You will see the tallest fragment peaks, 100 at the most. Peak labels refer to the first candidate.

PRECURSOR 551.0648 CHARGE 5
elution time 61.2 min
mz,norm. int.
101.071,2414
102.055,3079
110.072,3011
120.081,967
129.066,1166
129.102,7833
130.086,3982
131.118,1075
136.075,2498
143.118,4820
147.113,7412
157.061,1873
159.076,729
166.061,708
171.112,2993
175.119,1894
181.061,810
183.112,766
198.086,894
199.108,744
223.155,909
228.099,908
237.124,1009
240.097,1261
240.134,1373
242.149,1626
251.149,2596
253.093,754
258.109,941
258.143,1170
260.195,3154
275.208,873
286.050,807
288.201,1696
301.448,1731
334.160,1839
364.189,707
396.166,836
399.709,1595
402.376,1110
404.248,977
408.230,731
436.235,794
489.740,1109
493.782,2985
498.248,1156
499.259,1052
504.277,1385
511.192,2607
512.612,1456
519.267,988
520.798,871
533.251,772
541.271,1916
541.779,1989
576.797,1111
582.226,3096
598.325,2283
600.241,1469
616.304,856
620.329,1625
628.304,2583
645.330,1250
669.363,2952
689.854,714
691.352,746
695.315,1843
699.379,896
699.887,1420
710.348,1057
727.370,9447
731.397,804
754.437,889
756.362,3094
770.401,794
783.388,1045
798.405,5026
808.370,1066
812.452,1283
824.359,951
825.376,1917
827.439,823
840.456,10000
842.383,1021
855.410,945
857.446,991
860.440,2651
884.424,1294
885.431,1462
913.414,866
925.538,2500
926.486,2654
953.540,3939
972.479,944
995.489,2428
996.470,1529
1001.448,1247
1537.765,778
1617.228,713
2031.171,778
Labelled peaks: 147.11 [y1 +K], 275.21 [y2 +K], 404.25 [y3 +E], 620.33 [y5 +TD], 783.39 [y6 +Y], 884.42 [y7 +T], 499.26 [y8++ +I], 600.24 [b5], 842.38 [b7 +IE], 129.10 [y1-H2O], 130.09 [y1-NH3], 396.17 [b3-H2O], 511.19 [b4-H2O], 582.23 [b5-H2O], 695.32 [b6-H2O], 824.36 [b7-H2O], 102.06 [a1], 110.07 [immonium H], 120.08 [immonium F], 136.08 [immonium Y], 885.43 [y7 M+1]
Top candidate: EFHDAIEC[Carbamidomethyl]TGIHKSEITYTDEKK
Certainty: 0.90
Alternative assignments: none found
PTMs: carbamidomethylation on C8 | Theoretical neutral mass: 2750.2858 Da | Error: +0.7 ppm | Intensity explained: 26% | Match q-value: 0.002 | Order not fixed by the main ion series: E1-A5, I6-E7, C8-E15, T19-D20

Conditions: The sample is from Sus scrofa domesticus. Peptides were generated by digestion with trypsin. Fragmentation: HCD; instrument: Q Exactive HF.